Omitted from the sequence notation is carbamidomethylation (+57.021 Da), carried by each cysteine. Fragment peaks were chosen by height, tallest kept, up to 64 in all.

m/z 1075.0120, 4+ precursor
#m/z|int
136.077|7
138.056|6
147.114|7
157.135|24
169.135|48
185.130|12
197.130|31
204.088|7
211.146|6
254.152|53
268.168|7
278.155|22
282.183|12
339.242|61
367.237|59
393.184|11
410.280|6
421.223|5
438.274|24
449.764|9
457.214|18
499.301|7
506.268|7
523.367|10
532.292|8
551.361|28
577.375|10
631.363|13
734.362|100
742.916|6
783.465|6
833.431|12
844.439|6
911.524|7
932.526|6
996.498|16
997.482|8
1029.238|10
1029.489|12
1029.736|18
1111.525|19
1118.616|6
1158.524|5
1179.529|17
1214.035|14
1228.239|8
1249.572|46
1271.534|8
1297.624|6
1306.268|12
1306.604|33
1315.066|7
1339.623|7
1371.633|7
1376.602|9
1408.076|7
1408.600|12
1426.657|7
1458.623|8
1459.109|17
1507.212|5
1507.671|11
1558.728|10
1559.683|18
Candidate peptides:
#1 ALPVGLPLPSHVSLTGESDGGYMDM(+15.99)SKDESVDYVPMLDMK, tentative
#2 ALPVGLPLPSHVSLTGESDGGYM(+15.99)DMSKDESVDYVPMLDMK, tentative
From protein: Platelet-derived growth factor receptor beta (PDGFRB, P09619)
Peak labels (top candidate):
Imm-Y 136.08
y1 147.11
a2 157.14
PV-CO internal 169.14
b2 185.13
PV internal 197.13
LP internal 211.15
PVG internal 254.15
GLP internal 268.17
y2 278.16
b3 282.18
LPVG internal 367.24
y3 393.18
a5 410.28
PSHV internal 421.22
b5 438.27
PMLD internal 457.21
y4 506.27
a6 523.37
PLPSH internal 532.29
b6 551.36
PVGLPL internal 577.38
PLPSHV internal 631.36
y6 734.36
y7 833.43
y8 996.50
y9 1111.53
y32³⁺ 1179.53
y21²⁺ 1214.04
y34³⁺ 1249.57
y22²⁺ 1271.53
y11 1297.62
y36³⁺ 1306.27
y36³⁺ 13C 1306.60
y23²⁺ 1315.07
y38³⁺ 1371.63
y25²⁺ 1408.08
y12 1426.66
y26²⁺ 1458.62

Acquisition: Species: Homo sapiens. Frag. method: HCD.